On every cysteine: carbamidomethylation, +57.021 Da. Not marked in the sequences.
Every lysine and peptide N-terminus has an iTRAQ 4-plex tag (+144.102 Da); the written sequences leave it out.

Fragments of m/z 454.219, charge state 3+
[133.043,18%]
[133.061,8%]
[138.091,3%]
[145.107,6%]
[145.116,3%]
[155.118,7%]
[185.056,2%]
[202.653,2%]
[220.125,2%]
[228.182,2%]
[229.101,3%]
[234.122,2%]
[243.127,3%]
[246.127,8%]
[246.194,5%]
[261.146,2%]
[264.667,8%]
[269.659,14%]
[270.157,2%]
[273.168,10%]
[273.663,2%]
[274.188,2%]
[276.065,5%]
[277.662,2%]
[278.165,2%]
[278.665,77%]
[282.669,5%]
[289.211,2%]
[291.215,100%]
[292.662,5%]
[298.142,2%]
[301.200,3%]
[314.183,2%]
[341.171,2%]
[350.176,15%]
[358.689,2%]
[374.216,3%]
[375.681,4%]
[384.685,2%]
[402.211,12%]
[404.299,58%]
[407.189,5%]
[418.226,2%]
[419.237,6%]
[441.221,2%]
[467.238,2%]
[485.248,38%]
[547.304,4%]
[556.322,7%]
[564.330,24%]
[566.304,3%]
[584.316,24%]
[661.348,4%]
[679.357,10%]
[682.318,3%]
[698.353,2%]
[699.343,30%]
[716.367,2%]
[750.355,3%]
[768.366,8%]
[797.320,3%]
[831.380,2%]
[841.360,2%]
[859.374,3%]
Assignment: QET[+79.9663]VDCLK (99%)
PTMs: phosphorylation on T3; Elemental formula: C48[13C]6H94N13[15N]2O21PS; Bonds covered: 6 of 7; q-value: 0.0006; Order taken from the database: T3-V4
Fragment assignments:
133.043	Imm-C(cam)
202.653	y2^2+
273.168	b1
274.188	y1-NH3
276.065	internal DC
282.669	y3^2+
291.215	y1
374.216	a2
402.211	b2
404.299	y2
485.248	b3-H3PO4
547.304	y3-NH3
564.330	y3
584.316	b4-H3PO4
661.348	y4-H2O
679.357	y4
699.343	b5-H3PO4
797.320	b5
859.374	b6-H3PO4

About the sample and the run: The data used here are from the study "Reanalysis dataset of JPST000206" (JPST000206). The sample is from Homo sapiens. Recorded for this sample: strain: HCT116; material: cells; extract: IMAC phosphopeptide enrichment; itraq mix: metastatic clone (116, 117) and non-metastatic parent clone (114, 115). Cleaved with trypsin. Recorded on LTQ Orbitrap Velos.